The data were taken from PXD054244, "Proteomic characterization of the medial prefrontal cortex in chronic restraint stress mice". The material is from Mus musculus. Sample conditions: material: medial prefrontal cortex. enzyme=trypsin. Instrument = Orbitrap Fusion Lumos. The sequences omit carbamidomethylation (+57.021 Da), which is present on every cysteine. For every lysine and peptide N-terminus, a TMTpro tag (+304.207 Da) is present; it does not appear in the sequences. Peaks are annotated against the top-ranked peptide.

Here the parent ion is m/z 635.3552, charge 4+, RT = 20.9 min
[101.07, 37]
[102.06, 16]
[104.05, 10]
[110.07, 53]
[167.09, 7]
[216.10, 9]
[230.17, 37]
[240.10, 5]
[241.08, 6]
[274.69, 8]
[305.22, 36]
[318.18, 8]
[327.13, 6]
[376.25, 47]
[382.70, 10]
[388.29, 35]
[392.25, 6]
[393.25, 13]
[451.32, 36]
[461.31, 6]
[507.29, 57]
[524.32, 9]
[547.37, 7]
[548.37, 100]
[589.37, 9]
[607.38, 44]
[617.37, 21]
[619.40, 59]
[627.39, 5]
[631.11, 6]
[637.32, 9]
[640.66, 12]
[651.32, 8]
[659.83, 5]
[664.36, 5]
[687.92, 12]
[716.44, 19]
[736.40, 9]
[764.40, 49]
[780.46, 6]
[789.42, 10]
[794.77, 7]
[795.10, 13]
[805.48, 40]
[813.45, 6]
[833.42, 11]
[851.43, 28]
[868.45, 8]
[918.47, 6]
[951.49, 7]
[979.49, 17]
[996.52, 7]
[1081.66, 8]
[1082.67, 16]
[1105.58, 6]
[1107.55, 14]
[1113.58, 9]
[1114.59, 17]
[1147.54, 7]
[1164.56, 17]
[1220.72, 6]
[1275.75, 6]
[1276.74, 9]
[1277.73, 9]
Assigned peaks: 548.37 -> y2+, 507.29 -> b2+, 110.07 -> imm. H, 764.40 -> b4+, 376.25 -> b1+, 805.48 -> y5+, 101.07 -> imm. Q, 451.32 -> y1+, 305.22 -> tag ion, 851.43 -> b5+, 716.44 -> y8++, 979.49 -> b6+, 1164.56 -> b8+, 102.06 -> imm. E, 1107.55 -> b7+, 640.66 -> b12+++, 687.92 -> y7++, 833.42 -> b5-H2O+, 104.05 -> imm. M, 736.40 -> a4+, 216.10 -> internal-SQ, 651.32 -> b9++, 274.69 -> y2++, 1147.54 -> b8-NH3+, 951.49 -> b12-H2O++, 631.11 -> prec-NH3++++, 780.46 -> y9++, 627.39 -> internal-GHK, 664.36 -> b13+++
What it could be:
- AMQESQQGHKGEAPK: 99%
Chemical formula: C90[13C]21H183N25[15N]6O33S; Theoretical neutral mass: 2537.3842 Da; Backbone bonds with an ion: 12 of 14; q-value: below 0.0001; Protein's organism: Mus musculus